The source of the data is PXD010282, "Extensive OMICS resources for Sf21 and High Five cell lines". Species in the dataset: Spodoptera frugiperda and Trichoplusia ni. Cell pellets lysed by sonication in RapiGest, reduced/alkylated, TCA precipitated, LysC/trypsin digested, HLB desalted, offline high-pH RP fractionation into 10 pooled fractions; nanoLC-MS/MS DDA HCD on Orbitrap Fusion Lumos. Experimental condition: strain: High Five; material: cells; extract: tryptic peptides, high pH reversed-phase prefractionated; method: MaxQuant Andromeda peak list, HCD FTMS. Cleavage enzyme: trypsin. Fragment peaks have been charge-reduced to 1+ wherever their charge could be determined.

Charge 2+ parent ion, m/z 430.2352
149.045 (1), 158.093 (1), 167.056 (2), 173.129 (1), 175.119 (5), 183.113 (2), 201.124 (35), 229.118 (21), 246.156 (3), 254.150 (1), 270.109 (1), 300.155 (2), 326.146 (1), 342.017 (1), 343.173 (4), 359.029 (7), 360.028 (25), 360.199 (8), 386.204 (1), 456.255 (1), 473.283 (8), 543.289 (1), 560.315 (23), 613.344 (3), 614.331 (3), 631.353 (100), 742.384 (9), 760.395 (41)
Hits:
* VEASLNAR, probability 99%
Chemical formula: C35H62N12O13; Theoretical neutral mass: 858.4559 Da; Explained intensity: 86%; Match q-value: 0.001; Source protein: ubiquitinyl hydrolase 1 (LOC113503276, A0A7E5WJG2); Residues: 543-550; Organism: Trichoplusia ni; Neutral mass: 858.456 Da; Order not fixed by the main ion series: none
Matched peaks: 158.09 = y1-NH3, 175.12 = y1, 201.12 = a2, 229.12 = b2, 246.16 = y2, 300.16 = b3, 343.17 = y3-NH3, 360.20 = y3, 386.20 = int. ASLN, 456.26 = y4-NH3, 473.28 = y4, 543.29 = y5-NH3, 560.32 = y5, 613.34 = y6-H2O, 614.33 = y6-NH3, 631.35 = y6, 742.38 = y7-H2O, 760.40 = y7